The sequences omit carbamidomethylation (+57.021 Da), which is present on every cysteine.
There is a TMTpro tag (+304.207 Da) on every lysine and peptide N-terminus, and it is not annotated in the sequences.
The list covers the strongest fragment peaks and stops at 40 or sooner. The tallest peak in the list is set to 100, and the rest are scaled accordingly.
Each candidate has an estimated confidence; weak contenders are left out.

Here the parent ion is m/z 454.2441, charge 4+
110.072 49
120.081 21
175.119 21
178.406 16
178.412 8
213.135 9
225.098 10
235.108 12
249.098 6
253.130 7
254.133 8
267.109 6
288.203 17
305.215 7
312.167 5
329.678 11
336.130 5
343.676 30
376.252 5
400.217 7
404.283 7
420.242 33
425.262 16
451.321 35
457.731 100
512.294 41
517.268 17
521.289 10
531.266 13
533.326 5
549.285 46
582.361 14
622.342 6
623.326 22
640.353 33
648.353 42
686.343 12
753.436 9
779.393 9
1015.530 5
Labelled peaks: y1 175.119, y2 288.203, y3 425.262, y3^2 213.135, y4 512.294, y5 640.353, y6 753.436, y8 1015.530, b1 420.242, b2 549.285, b3 686.343, b3^2 343.676, b4^2 400.217, b5^2 457.731, b6^2 531.266, y5-H2O 622.342, y5-NH3 623.326, y5-NH3^2 312.167, a2 521.289, SH internal 225.098, EH-H2O internal 249.098, EH internal 267.109, Imm-H 110.072, Imm-F 120.081, tag ion 305.215
Rank 1: DEHLDFIQSHLR
Confidence: 99%
Other contenders: n/a
Chemical formula: C74[13C]7H125N21[15N]2O24; Error: +1.6 ppm; Bonds covered: 11 of 11; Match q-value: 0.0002; Protein match: Cytoplasmic dynein 1 light intermediate chain 2 (DYNC1LI2, O43237); Order not fixed by the main ion series: none

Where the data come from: The sample material stems from Homo sapiens. Experimental condition: strain: HCT116; material: cell lysate; extract: soluble fraction after 48-58 °C heat gradient; multiplexed treatments: water control, O-acetyl-ADP-ribose, ADP-ribose, nicotinamide, NAD, AMP (1 mM each). Proteins were digested with trypsin. Fragmentation by HCD; spectra measured on Orbitrap Fusion Lumos.